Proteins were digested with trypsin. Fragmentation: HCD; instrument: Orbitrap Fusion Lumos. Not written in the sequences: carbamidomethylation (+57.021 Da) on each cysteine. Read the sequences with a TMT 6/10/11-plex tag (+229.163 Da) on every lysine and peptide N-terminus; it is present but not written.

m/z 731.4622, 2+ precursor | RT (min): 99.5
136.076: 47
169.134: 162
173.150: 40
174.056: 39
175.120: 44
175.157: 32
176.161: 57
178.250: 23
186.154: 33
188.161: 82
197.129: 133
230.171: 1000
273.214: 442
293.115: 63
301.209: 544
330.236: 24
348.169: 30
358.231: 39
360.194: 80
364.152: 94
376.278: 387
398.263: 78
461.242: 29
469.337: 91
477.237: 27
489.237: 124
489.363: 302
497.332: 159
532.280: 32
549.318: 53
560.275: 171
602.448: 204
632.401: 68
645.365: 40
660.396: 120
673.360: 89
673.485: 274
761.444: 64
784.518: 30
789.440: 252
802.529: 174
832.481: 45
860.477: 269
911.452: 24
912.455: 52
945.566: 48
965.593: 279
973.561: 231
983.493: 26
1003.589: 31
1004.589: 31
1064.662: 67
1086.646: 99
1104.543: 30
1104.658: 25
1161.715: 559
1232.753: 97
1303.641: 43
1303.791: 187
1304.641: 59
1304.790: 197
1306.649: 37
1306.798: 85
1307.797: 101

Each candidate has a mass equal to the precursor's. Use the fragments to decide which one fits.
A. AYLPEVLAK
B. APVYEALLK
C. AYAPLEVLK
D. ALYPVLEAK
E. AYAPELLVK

B (APVYEALLK).

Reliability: confident, 99%
Explained peaks: 230.171 tag ion; 1161.715 y8; 301.209 b1; 273.214 a1; 376.278 y1; 489.363 y2; 965.593 y6; 673.485 y4; 860.477 b6; 789.440 b5; 973.561 b7; 602.448 y3; 802.529 y5; 560.275 internal PVYEA; 169.134 internal PV-CO; 497.332 b3; 197.129 internal PV; 489.237 internal PVYE; 660.396 b4; 1086.646 b8; 364.152 internal YEA; 469.337 a3; 673.360 internal PVYEAL; 360.194 internal PVY; 398.263 b2; 632.401 a4; 1064.662 y7; 761.444 a5; 293.115 internal YE; 945.566 a7; 136.076 Y immonium; 832.481 a6; 784.518 y5-H2O; 477.237 internal YEAL